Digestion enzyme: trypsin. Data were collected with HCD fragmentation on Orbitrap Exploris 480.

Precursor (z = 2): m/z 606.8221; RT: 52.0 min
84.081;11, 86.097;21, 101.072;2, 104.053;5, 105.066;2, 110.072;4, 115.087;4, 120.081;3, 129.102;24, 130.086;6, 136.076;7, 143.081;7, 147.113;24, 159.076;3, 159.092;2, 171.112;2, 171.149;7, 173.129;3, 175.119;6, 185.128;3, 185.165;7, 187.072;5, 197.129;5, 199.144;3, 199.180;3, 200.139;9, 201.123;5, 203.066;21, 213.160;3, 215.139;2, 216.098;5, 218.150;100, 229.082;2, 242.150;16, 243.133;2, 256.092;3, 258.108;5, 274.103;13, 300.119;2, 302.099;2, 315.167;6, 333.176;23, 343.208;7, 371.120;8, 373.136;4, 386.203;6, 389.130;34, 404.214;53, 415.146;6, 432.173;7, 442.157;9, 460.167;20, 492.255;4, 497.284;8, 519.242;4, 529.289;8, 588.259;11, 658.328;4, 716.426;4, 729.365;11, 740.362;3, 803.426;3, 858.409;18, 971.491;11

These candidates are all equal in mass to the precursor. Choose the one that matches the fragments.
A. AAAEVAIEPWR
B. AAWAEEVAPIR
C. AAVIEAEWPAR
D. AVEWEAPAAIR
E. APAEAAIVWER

Option C: AAVIEAEWPAR.

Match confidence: very strong
What each peak is: 86.097 (L/I immonium), 858.409 (y7), 242.150 (b3), 971.491 (y8), 729.365 (y6), 529.289 (y4), 343.208 (y3), 143.081 (b2), 175.119 (y1), 658.328 (y5), 115.087 (a2), 159.092 (W immonium)